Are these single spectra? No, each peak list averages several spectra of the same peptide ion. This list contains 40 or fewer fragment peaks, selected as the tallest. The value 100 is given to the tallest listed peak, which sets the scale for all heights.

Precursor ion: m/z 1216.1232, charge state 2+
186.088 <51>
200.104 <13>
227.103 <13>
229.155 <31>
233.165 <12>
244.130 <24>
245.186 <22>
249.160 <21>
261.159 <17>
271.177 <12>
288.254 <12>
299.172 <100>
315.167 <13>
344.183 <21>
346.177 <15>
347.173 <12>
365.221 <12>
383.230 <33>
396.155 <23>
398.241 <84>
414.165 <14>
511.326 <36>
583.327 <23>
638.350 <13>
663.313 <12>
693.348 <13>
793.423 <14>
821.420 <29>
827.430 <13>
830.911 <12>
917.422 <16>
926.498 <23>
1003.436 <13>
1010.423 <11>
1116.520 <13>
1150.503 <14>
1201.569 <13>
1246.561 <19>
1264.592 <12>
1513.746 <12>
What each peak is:
245.19  y_2 +LI
186.09  b_2 +AN
299.17  b_3 +I
398.24  b_4 +V
511.33  b_5 +I
1201.57  b_12
1513.75  b_15 +IAQ
271.18  a_3
347.17  int(AQF)
396.16  int(YSY-H2O)
414.17  int(YSY)
Suggested sequence: ANIVIGDNTTDSIAQFIYSYLI
Certainty: 90%
Chemical formula: C111H171N25O36; Matched intensity: 44%; Cleavages seen: 7 of 21

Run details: Sample from Escherichia coli. Precursor fragmentation: HCD.